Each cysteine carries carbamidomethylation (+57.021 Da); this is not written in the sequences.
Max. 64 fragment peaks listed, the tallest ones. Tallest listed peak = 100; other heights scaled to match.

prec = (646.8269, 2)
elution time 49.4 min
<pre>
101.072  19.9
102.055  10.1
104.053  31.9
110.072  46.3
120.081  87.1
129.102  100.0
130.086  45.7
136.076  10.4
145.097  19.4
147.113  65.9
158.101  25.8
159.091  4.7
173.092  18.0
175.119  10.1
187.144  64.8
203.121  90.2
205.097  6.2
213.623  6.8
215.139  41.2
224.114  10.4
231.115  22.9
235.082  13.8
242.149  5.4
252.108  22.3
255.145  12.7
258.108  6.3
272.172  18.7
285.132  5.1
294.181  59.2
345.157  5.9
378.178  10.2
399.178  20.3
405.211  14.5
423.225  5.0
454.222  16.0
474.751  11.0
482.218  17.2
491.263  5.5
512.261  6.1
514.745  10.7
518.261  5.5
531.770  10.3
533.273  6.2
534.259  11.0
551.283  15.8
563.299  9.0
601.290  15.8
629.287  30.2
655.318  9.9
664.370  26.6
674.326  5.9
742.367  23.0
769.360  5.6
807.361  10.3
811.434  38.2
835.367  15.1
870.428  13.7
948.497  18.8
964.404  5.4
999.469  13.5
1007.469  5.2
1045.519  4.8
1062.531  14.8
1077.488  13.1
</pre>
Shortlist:
#1 MVNHFIQEFK, 0.99
Calculated mass: 1291.6383 Da
Bond coverage: 8 of 9
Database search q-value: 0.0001
Marked peaks:
m/z 101.072: immonium Q
m/z 102.055: immonium E
m/z 104.053: immonium M
m/z 110.072: immonium H
m/z 120.081: immonium F
m/z 129.102: y1-H2O+
m/z 130.086: y1-NH3+
m/z 147.113: y1+
m/z 203.121: a2+
m/z 224.114: int. NH-CO
m/z 231.115: b2+
m/z 242.149: int. IQ
m/z 252.108: int. NH
m/z 258.108: int. QE
m/z 285.132: int. HF
m/z 294.181: y2+
m/z 345.157: b3+
m/z 399.178: int. NHF
m/z 405.211: y3-H2O+
m/z 423.225: y3+
m/z 454.222: a4+
m/z 474.751: y7++
m/z 482.218: b4+
m/z 512.261: int. NHFI
m/z 518.261: int. FIQE
m/z 531.770: y8++
m/z 533.273: y4-H2O+
m/z 534.259: y4-NH3+
m/z 551.283: y4+
m/z 601.290: a5+
m/z 629.287: b5+
m/z 664.370: y5+
m/z 742.367: b6+
m/z 811.434: y6+
m/z 870.428: b7+
m/z 948.497: y7+
m/z 999.469: b8+
m/z 1045.519: y8-NH3+
m/z 1062.531: y8+

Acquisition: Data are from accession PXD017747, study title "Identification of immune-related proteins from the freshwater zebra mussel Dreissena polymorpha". Taxonomy: Dreissena polymorpha. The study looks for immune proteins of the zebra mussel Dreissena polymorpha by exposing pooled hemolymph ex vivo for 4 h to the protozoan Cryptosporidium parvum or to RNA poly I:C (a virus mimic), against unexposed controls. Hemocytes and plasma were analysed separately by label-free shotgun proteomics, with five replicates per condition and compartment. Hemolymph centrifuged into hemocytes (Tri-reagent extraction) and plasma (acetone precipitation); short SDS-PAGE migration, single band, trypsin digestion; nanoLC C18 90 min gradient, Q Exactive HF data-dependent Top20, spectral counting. Digestion: trypsin. The instrument was Q Exactive HF.